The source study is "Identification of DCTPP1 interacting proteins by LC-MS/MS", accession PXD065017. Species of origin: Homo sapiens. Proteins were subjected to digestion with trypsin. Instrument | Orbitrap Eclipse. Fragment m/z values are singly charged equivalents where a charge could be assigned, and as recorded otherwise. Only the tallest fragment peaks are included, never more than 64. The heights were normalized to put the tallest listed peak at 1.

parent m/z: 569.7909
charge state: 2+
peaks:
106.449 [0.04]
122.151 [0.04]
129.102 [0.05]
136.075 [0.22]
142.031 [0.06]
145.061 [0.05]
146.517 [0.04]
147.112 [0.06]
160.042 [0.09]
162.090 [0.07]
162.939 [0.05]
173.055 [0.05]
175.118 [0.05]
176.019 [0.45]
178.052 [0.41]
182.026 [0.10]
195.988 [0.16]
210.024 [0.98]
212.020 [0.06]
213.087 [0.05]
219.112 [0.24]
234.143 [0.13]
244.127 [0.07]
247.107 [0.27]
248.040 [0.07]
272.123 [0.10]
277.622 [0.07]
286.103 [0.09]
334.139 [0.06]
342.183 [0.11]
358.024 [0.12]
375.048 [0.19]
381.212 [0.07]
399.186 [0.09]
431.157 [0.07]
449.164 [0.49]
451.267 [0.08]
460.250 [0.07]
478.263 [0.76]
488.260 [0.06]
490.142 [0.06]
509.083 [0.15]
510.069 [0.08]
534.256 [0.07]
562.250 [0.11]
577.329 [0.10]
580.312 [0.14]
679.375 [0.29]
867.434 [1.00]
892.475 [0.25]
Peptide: [Delta:H(2)C(2)]-YGSDIVPFSK
Conf.: 90%
Monoisotopic mass: 1137.5706 Da; Precursor mass error: -3.0 ppm; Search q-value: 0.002; Stretches of unproven order: Y1-G2
Ion assignments: 478.263 y4, 449.164 b4, 247.107 b2, 892.475 y8, 219.112 a2, 136.075 imm. Y, 234.143 y2, 562.250 b5, 577.329 y5, 381.212 y3, 534.256 a5, 162.090 a1, 431.157 b4-H2O, 460.250 y4-H2O, 334.139 b3, 147.112 y1, 129.102 y1-H2O